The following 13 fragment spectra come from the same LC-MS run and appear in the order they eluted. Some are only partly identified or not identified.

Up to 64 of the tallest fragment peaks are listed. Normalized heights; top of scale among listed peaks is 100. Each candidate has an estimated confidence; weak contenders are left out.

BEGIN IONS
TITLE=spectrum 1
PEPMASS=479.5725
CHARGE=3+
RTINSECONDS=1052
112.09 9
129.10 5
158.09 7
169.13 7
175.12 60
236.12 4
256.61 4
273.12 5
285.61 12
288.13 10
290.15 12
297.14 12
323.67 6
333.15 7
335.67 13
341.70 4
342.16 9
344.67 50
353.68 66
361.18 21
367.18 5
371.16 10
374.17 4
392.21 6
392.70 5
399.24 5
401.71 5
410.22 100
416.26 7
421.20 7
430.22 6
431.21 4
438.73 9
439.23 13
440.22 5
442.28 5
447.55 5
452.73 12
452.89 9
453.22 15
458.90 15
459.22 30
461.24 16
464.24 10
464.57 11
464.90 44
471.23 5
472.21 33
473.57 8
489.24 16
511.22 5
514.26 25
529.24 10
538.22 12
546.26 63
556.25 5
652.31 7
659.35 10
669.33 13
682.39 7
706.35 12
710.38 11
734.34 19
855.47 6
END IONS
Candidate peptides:
* LERDPVITQADR with an aluminium ion in place of three protons (+23.958 Da) (unlocalised) - 0.90
Protein: Soluble lytic murein transglycosylase SdpA (sdpA, A0A0H3C7P1)
Peaks accounted for: immonium R-17 = 112.09; y1-17 = 158.09; y1 = 175.12; y4-18(2+) = 236.12; y2-17 = 273.12; y2 = 290.15; y3 = 361.18; b3 = 399.24; y4-18 = 471.23; y4-17 = 472.21; precursor-18(3+) = 473.57; y4 = 489.24; y9-17(2+) = 511.22; b4 = 538.22; a6 = 706.35; b6 = 734.34

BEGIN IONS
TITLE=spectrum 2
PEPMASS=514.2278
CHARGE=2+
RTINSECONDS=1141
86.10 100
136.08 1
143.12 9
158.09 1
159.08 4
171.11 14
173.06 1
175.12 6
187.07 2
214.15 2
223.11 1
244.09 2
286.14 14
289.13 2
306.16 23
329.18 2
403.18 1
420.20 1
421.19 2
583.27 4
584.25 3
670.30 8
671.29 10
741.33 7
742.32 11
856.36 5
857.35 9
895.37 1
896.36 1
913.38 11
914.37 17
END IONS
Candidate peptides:
* LGDASYN[Deamidated]MR - 0.95
Modified residues: deamidation on N7; Error: -2.9 ppm; Share of listed intensity explained: 85%; Protein: Soluble lytic murein transglycosylase SdpA (sdpA, A0A0H3C7P1); Order not shown by the fragments: none
Peaks accounted for: immonium L/I = 86.10; immonium Y = 136.08; a2 = 143.12; y1-17 = 158.09; internal AS = 159.08; b2 = 171.11; internal GD = 173.06; y1 = 175.12; internal DA = 187.07; internal GDA = 244.09; b3 = 286.14; y2-17 = 289.13; y2 = 306.16; y3-18 = 403.18; y3 = 421.19; y4 = 584.25; y5 = 671.29; y6 = 742.32; y7 = 857.35; y8-18 = 896.36; y8 = 914.37

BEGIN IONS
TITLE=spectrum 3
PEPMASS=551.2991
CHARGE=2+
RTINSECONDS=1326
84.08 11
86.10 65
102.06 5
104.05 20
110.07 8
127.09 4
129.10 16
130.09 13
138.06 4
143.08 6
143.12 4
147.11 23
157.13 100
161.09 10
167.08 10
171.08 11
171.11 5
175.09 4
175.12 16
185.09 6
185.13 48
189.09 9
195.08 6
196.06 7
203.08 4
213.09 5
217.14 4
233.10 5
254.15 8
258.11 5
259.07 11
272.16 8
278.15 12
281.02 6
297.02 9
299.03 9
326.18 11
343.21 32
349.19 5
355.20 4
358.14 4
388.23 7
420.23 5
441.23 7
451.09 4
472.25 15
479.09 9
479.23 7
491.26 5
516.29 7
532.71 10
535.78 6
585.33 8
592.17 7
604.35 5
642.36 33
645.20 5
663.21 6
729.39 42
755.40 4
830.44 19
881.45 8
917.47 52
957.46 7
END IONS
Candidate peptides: unassigned

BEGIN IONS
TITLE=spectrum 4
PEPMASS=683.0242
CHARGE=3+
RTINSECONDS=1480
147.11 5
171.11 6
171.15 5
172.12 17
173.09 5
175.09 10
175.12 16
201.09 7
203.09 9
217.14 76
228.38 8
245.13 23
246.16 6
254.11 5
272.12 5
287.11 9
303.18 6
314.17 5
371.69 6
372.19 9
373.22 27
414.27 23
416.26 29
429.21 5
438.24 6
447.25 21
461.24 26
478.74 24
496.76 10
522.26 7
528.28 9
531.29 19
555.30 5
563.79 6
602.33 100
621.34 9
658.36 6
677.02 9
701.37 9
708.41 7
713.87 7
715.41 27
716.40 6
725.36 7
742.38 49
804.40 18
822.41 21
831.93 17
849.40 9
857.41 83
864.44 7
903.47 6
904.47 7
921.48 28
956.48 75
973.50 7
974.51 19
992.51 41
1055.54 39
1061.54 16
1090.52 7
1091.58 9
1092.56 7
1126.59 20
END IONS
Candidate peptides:
* EAALHVSNVAVVDSN[Ammonia-loss]GKPTR - 0.70
Peaks accounted for: internal VA = 171.11; a2 = 173.09; y1 = 175.12; b2 = 201.09; b3-18 = 254.11; b3 = 272.12; internal VVD = 314.17; y7(2+) = 371.69; y3 = 373.22; y8(2+) = 429.21; b9(2+) = 461.24; y9(2+) = 478.74; b10(2+) = 496.76; b5 = 522.26; y10(2+) = 528.28; y11(2+) = 563.79; b6 = 621.34; precursor-18(3+) = 677.02; y14(2+) = 713.87; y7-17 = 725.36; y7 = 742.38; b8-18 = 804.40; b8 = 822.41; y16(2+) = 831.93; y8 = 857.41; b9-18 = 903.47; b9 = 921.48; y9 = 956.48; b10-18 = 974.51; b10 = 992.51; y10 = 1055.54; b11 = 1091.58; y11 = 1126.59

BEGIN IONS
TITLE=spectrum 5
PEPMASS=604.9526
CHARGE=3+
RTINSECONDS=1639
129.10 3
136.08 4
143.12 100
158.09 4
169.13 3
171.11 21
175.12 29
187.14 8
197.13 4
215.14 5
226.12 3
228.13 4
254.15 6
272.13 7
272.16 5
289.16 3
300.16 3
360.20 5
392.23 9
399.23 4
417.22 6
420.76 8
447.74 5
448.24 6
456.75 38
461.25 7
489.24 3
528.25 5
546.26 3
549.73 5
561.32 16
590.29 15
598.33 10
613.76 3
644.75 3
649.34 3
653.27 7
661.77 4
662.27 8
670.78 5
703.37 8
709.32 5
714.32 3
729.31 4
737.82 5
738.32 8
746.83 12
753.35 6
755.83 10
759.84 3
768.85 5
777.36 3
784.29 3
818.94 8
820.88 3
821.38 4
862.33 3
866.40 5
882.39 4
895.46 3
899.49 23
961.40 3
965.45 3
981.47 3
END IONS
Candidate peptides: unassigned

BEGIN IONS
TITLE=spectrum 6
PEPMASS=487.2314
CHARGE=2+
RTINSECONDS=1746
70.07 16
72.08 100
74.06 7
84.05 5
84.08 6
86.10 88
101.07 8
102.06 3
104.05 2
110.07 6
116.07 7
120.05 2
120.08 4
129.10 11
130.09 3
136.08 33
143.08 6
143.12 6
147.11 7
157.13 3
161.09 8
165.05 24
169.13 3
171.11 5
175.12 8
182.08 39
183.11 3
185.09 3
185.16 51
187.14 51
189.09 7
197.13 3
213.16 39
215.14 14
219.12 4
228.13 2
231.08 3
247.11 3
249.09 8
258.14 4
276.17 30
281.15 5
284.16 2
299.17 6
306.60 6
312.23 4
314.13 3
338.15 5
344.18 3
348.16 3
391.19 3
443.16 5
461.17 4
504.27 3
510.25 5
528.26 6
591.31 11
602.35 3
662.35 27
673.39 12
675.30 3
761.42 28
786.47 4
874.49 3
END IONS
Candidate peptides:
* TLETTM[Oxidation]VY - 0.45
Peaks accounted for: immonium V = 72.08; a1 = 74.06; immonium E-18 = 84.05; immonium L/I = 86.10; immonium E = 102.06; immonium M = 104.05; immonium Y = 136.08; y1 = 182.08; a2 = 187.14; b2-18 = 197.13; b2 = 215.14; internal M[Oxidation]V-28 = 219.12; internal TM[Oxidation]-18 = 231.08; internal M[Oxidation]V = 247.11; internal TM[Oxidation] = 249.09; y2 = 281.15; b3 = 344.18; internal TM[Oxidation]V = 348.16; b5-18 = 528.26; b6-18 = 675.30

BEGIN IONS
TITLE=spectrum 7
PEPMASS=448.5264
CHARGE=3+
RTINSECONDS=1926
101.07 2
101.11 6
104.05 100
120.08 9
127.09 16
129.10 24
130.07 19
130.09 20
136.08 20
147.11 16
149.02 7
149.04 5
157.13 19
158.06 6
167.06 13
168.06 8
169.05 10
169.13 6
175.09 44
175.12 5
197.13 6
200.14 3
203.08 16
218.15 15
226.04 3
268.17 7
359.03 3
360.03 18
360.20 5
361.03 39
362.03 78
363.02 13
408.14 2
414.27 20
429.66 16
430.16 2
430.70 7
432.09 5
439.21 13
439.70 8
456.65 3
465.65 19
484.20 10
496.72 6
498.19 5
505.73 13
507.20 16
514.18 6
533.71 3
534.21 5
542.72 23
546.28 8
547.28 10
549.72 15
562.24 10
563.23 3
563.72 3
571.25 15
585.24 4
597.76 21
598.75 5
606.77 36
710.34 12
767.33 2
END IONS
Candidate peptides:
* MAMDSLQDPVAK with a calcium ion in place of two protons (+37.947 Da); the site is not settled - 0.90
Protein: Soluble lytic murein transglycosylase SdpA (sdpA, A0A0H3C7P1)
Peaks accounted for: immonium Q = 101.07; immonium K = 101.11; immonium M = 104.05; y1-18 = 129.10; y1-17 = 130.09; y1 = 147.11; a2 = 175.09; y2-18 = 200.14; b2 = 203.08; y2 = 218.15; internal PVA = 268.17; y4 = 414.27; y9-18(2+) = 496.72; y9(2+) = 505.73; y10-18(2+) = 562.24; y10(2+) = 571.25; y11-18(2+) = 597.76; y11(2+) = 606.77

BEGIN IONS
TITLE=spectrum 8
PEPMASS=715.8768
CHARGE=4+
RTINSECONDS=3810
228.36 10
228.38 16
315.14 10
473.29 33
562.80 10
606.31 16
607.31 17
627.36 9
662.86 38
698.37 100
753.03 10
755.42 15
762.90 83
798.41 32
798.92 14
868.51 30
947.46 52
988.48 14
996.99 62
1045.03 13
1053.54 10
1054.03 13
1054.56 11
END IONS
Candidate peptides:
* KIAQWQLVD[Dehydrated]SNAEALSFFELDAARR - 0.30
* KIAQWQLVDS[Dehydrated]NAEALSFFELDAARR - 0.05
Peaks accounted for, taking the likeliest candidate: internal QW = 315.14; y4 = 473.29; y9(2+) = 562.80; y10(2+) = 606.31; b5 = 627.36; y11(2+) = 662.86; y12(2+) = 698.37; b6 = 755.42; y13(2+) = 762.90; y14(2+) = 798.41; b7 = 868.51; y17(2+) = 947.46; y18-17(2+) = 988.48; y18(2+) = 996.99; y19-17(2+) = 1045.03; y19(2+) = 1053.54

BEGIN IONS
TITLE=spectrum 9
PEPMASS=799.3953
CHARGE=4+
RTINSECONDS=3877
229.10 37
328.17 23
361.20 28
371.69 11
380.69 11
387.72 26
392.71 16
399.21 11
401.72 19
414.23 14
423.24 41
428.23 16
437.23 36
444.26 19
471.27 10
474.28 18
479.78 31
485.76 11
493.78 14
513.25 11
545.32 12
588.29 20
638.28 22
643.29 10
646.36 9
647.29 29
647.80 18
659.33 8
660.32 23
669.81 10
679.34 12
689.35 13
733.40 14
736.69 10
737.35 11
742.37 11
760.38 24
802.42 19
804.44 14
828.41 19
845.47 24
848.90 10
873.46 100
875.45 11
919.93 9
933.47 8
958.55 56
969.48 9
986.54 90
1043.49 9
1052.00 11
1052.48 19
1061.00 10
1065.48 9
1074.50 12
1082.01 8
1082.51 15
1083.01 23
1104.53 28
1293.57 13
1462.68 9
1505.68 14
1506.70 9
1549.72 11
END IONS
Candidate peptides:
* RKGMDTLALPMVANFPAPPTEEASTAIWR plus an aluminium ion in place of three protons (+23.958 Da), site not determined - 0.90
Protein: Soluble lytic murein transglycosylase SdpA (sdpA, A0A0H3C7P1)
Peaks accounted for: internal PMV = 328.17; y2 = 361.20; b7-18(2+) = 392.71; internal PMVA = 399.21; b7(2+) = 401.72; b8-18(2+) = 428.23; b8(2+) = 437.23; y3 = 474.28; b9(2+) = 493.78; internal PMVAN = 513.25; y4 = 545.32; b5 = 588.29; y5 = 646.36; internal PMVANF = 660.32; y6 = 733.40; b7 = 802.42; y7 = 804.44; y15(2+) = 848.90; b8 = 873.46; y8 = 933.47; a9 = 958.55; b9 = 986.54; y14 = 1549.72

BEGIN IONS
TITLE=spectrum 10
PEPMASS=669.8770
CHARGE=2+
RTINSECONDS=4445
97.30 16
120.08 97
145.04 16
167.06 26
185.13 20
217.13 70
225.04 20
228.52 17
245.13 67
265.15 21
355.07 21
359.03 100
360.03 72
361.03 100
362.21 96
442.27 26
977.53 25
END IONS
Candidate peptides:
* ALLKEFQFPFV - 0.70
Peaks accounted for: immonium F = 120.08; b2 = 185.13; y2 = 265.15; y3 = 362.21; b8 = 977.53

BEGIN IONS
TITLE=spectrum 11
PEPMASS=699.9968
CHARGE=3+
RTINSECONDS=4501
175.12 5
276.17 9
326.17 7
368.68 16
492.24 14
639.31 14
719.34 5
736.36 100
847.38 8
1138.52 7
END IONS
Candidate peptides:
* ASTDPLDFIEC[Carbamidomethyl]IPFSETR - 0.90
Modified residues: carbamidomethylation on C11; Error: -1.9 ppm; Share of listed intensity explained: 100%; Protein: Soluble lytic murein transglycosylase SdpA (sdpA, A0A0H3C7P1); Cleavage: one end was not made by the enzyme; Order not shown by the fragments: A1-F8, E10-I12, S15-E16
Peaks accounted for: y1 = 175.12; y2 = 276.17; internal DPL = 326.17; y6(2+) = 368.68; y4 = 492.24; y5 = 639.31; y6-17 = 719.34; y6 = 736.36; b8 = 847.38; y9 = 1138.52

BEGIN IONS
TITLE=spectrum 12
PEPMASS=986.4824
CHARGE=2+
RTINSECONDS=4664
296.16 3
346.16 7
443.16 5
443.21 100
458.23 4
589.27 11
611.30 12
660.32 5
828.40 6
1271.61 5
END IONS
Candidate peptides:
* GMDTLALPMVANFPAPPTE - 0.60
Peaks accounted for: internal PPT = 296.16; y3 = 346.16; y4 = 443.21; b6 = 589.27; y6 = 611.30; internal PMVANF = 660.32

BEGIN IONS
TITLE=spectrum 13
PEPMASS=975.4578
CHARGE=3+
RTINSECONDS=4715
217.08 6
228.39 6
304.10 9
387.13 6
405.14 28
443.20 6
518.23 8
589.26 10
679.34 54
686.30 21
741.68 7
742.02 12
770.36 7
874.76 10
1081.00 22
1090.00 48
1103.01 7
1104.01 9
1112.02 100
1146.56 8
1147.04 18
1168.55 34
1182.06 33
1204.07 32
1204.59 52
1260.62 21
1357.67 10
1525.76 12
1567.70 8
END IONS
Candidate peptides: unassigned

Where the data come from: The sample was taken from Caulobacter vibrioides. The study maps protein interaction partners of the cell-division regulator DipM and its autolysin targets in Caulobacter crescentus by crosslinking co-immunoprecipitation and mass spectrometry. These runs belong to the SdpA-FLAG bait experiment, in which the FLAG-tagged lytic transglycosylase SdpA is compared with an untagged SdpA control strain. Conditions of this sample: strain: NA1000 derivative; material: cells; extract: anti-FLAG co-immunoprecipitation after formaldehyde crosslinking. Protein cleavage by trypsin. Fragmentation was carried out by HCD, with Q Exactive Plus as the instrument.